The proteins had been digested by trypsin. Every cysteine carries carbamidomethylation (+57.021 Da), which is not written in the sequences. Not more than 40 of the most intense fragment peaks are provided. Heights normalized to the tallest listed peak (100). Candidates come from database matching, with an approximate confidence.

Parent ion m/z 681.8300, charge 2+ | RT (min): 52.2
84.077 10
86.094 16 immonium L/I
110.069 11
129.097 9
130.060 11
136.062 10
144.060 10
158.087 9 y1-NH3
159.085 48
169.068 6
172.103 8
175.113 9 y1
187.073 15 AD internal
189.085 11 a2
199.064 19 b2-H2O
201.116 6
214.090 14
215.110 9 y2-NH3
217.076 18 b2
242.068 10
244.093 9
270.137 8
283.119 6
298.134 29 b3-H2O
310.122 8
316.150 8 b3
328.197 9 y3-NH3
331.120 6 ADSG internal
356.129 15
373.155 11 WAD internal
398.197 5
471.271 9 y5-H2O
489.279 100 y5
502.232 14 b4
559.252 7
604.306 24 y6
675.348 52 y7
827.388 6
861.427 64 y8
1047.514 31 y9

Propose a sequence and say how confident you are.
DTVWWADSGLGR
Confidence: near certain, 99%
Next best: nothing close